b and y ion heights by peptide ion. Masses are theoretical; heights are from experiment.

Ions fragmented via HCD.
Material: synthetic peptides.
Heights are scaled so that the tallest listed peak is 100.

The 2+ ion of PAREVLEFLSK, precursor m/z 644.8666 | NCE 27
147.113 = 36% y1, 234.145 = 100% y2, 325.198 = 6% b3, 347.229 = 23% y3, 398.222 = 13% b7 2+, 454.241 = 3% b4,
471.756 = 47% b8 2+, 494.297 = 35% y4, 528.298 = 11% b9 2+, 553.309 = 7% b5, 560.822 = 2% y9 2+, 571.814 = 16% b10 2+,
623.340 = 10% y5, 666.393 = 15% b6, 736.424 = 4% y6, 795.436 = 66% b7, 835.492 = 2% y7, 942.504 = 67% b8,
964.535 = 4% y8, 1055.588 = 86% b9, 1142.620 = 36% b10

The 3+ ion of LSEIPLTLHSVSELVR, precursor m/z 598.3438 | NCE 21
201.123 = 15% b2, 330.166 = 18% b3, 443.250 = 13% b4, 570.822 = 2% y10 2+, 603.346 = 1% y5, 627.364 = 2% y11 2+,
675.891 = 100% y12 2+, 732.433 = 13% y13 2+, 789.446 = 2% y7, 796.954 = 29% y14 2+, 840.470 = 20% y15 2+

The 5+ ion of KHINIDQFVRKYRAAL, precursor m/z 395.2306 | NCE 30
132.102 = 49% y1, 133.584 = 2% b2 2+, 203.139 = 8% y2, 247.148 = 9% b4 2+, 266.161 = 23% b2, 303.690 = 6% b5 2+,
375.229 = 6% y9 3+, 379.245 = 12% b3, 417.916 = 3% y10 3+, 439.272 = 22% y7 2+, 456.258 = 12% y11 3+, 488.806 = 77% y8 2+,
493.288 = 17% b4, 493.953 = 3% y12 3+, 562.340 = 100% y9 2+, 593.341 = 12% y5, 606.372 = 5% b5, 626.370 = 52% y10 2+,
683.883 = 65% y11 2+, 721.436 = 11% y6, 740.425 = 8% y12 2+

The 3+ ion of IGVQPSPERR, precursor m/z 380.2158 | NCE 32
166.114 = 2% y2 2+, 171.113 = 9% b2, 175.119 = 27% y1, 270.181 = 2% b3, 279.161 = 8% y4 2+, 322.677 = 4% y5 2+,
331.220 = 10% y2, 371.204 = 51% y6 2+, 435.233 = 11% y7 2+, 484.767 = 10% y8 2+, 513.278 = 100% y9 2+, 557.315 = 7% y4,
644.347 = 5% y5, 741.400 = 22% y6, 869.459 = 6% y7

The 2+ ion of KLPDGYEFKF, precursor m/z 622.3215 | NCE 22
166.086 = 5% y1, 242.186 = 27% b2, 294.181 = 5% y2, 441.250 = 10% y3, 454.266 = 8% b4, 501.732 = 21% y8 2+,
539.782 = 15% b9 2+, 558.274 = 8% y9 2+, 674.351 = 2% b6, 790.377 = 9% y6, 803.393 = 13% b7, 905.404 = 2% y7,
950.462 = 27% b8, 1002.457 = 100% y8, 1078.557 = 6% b9, 1115.541 = 13% y9

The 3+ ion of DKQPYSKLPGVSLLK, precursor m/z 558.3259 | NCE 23
244.129 = 29% b2, 357.231 = 57% y7 2+, 372.188 = 29% b3, 413.773 = 14% y8 2+, 480.761 = 71% b8 2+, 651.395 = 100% y12 2+,
713.456 = 86% y7, 715.424 = 29% y13 2+

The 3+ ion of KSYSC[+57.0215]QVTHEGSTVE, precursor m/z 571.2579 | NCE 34
148.060 = 100% y1, 216.134 = 3% b2, 247.129 = 6% y2, 379.198 = 2% b3, 430.193 = 5% y8 2+, 546.251 = 7% b9 2+,
610.772 = 13% b10 2+, 626.260 = 1% b5, 639.283 = 17% b11 2+, 682.799 = 10% b12 2+, 733.322 = 8% b13 2+, 782.857 = 2% b14 2+,
853.387 = 2% b7, 954.435 = 3% b8, 1091.494 = 2% b9

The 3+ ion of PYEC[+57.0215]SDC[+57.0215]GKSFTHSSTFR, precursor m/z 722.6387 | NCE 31
175.119 = 20% y1, 261.123 = 65% b2, 367.683 = 19% y6 2+, 390.166 = 36% b3, 418.206 = 30% y7 2+, 423.235 = 6% y3,
510.267 = 20% y4, 535.257 = 14% y9 2+, 550.197 = 6% b4, 597.299 = 59% y5, 627.815 = 19% y11 2+, 707.830 = 45% y12 2+,
734.358 = 48% y6, 752.256 = 7% b6, 765.344 = 19% y13 2+, 808.860 = 43% y14 2+, 835.406 = 32% y7, 888.875 = 77% y15 2+,
953.396 = 100% y16 2+, 982.474 = 33% y8, 1034.928 = 88% y17 2+, 1069.506 = 48% y9, 1254.623 = 12% y11

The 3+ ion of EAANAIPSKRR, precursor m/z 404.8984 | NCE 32
175.119 = 21% y1, 201.087 = 7% b2, 273.677 = 2% y4 2+, 322.204 = 100% y5 2+, 331.220 = 1% y2, 378.746 = 25% y6 2+,
414.264 = 40% y7 2+, 459.315 = 1% y3, 471.286 = 48% y8 2+, 506.804 = 39% y9 2+, 542.323 = 10% y10 2+, 546.347 = 4% y4,
643.400 = 37% y5, 756.484 = 1% y6

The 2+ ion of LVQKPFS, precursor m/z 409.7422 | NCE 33
106.050 = 6% y1, 213.160 = 16% b2, 253.118 = 13% y2, 341.218 = 1% b3, 350.171 = 100% y3, 353.200 = 3% y6 2+,
478.266 = 28% y4, 606.325 = 16% y5, 705.393 = 8% y6, 713.434 = 3% b6

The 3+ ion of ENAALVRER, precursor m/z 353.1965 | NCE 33
175.119 = 76% y1, 230.635 = 9% y3 2+, 244.093 = 3% b2, 280.169 = 34% y4 2+, 304.162 = 11% y2, 336.711 = 100% y5 2+,
372.230 = 56% y6 2+, 407.748 = 64% y7 2+, 460.263 = 6% y3, 464.770 = 12% y8 2+, 559.331 = 6% y4